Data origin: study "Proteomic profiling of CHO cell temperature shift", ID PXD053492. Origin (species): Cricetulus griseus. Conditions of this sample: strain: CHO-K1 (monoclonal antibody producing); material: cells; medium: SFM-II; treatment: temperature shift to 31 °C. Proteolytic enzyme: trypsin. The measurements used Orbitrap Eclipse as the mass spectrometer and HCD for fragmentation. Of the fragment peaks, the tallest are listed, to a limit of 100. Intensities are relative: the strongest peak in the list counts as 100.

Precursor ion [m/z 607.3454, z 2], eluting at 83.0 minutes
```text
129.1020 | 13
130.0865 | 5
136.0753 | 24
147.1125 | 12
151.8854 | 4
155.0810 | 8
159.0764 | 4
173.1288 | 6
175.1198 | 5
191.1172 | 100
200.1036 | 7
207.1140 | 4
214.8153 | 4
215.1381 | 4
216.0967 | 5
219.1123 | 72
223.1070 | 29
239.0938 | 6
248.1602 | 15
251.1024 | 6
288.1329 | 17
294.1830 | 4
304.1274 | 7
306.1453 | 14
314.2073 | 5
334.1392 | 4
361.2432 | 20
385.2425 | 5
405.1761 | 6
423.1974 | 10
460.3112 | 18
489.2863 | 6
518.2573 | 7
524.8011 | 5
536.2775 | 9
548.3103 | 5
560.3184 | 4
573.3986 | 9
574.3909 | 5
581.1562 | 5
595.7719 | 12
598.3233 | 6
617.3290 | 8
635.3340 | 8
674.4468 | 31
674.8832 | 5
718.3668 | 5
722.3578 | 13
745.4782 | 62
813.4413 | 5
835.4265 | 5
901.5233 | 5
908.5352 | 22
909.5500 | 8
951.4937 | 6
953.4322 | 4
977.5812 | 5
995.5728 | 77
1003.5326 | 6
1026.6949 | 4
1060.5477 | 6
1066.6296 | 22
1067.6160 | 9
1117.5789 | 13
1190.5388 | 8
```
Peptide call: FASYATIVLTK
Probability correct: 99%
Modified residues: none
Theoretical neutral mass: 1212.6754 Da
Mass error: +0.7 ppm
Share of listed intensity explained: 68%
Precursor neutral mass: 1212.676 Da
Peptide ends: one end was not made by the enzyme
Interpreted peaks:
129.1020 → y1-H2O
130.0865 → y1-NH3
136.0753 → imm Y
147.1125 → y1
159.0764 → int(AS)
191.1172 → a2
215.1381 → int(TI)
219.1123 → b2
223.1070 → int(SY-CO)
248.1602 → y2
251.1024 → int(SY)
288.1329 → b3-H2O
306.1453 → b3
314.2073 → int(TIV)
361.2432 → y3
385.2425 → int(ATIV)
460.3112 → y4
489.2863 → y9-H2O^2
524.8011 → y10-H2O^2
573.3986 → y5
674.4468 → y6
745.4782 → y7
835.4265 → b8-H2O
908.5352 → y8
995.5728 → y9